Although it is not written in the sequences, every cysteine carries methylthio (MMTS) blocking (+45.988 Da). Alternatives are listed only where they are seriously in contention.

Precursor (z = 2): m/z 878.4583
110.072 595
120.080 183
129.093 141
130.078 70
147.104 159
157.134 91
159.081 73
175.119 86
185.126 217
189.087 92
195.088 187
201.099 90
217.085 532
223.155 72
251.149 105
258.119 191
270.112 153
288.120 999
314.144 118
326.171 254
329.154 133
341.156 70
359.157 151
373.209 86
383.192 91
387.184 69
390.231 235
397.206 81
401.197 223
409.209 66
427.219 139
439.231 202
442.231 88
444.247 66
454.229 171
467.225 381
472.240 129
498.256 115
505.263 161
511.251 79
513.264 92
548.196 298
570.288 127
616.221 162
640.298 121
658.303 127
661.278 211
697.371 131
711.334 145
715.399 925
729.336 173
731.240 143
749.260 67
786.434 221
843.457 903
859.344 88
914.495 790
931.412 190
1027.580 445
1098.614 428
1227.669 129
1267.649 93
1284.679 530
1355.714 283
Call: SEALAGEALAGAPLDTAAK, 99%
Formula: C75H126N20O28
Error: -1.7 ppm
Explained intensity: 63%
Cleavages seen: 13 of 18
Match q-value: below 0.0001
Source protein: Large ribosomal subunit protein bL12m (MRPL12, A0A8V1ALS2)
Protein's organism: Gallus gallus
Fragment ions:
110.072 595 ?
120.080 183 ?
129.093 141 ?
130.078 70 ?
147.104 159 ?
157.134 91 ?
159.081 73 ?
175.119 86 ?
185.126 217 ?
189.087 92 a2
195.088 187 ?
201.099 90 ?
217.085 532 b2
223.155 72 ?
251.149 105 ?
258.119 191 ?
270.112 153 b3-H2O
288.120 999 b3
314.144 118 ?
326.171 254 internal-PLD
329.154 133 ?
341.156 70 ?
359.157 151 internal-DTAA
373.209 86 y4-NH3
383.192 91 b4-H2O
387.184 69 ?
390.231 235 y4
397.206 81 internal-APLD
401.197 223 ?
409.209 66 ?
427.219 139 internal-PLDT
439.231 202 ?
442.231 88 ?
444.247 66 a5
454.229 171 b5-H2O
467.225 381 ?
472.240 129 b5
498.256 115 internal-PLDTA
505.263 161 y5
511.251 79 b6-H2O
513.264 92 ?
548.196 298 ?
570.288 127 ?
616.221 162 ?
640.298 121 b7-H2O
658.303 127 b7
661.278 211 ?
697.371 131 ?
711.334 145 b8-H2O
715.399 925 y7
729.336 173 b8
731.240 143 ?
749.260 67 ?
786.434 221 y8
843.457 903 y9
859.344 88 ?
914.495 790 y10
931.412 190 ?
1027.580 445 y11
1098.614 428 y12
1227.669 129 y13
1267.649 93 y14-NH3
1284.679 530 y14
1355.714 283 y15

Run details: Taxon: Gallus gallus. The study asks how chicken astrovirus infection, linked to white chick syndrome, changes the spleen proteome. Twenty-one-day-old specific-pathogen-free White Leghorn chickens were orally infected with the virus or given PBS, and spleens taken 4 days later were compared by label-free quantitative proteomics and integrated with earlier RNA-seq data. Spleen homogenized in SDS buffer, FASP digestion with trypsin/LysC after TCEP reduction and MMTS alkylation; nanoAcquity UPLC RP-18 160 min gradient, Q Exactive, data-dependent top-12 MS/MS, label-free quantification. Sample details: strain: specific-pathogen-free White Leghorn; material: spleen; time: 4 days post-infection. Cleaved with trypsin. Which instrument? Q Exactive.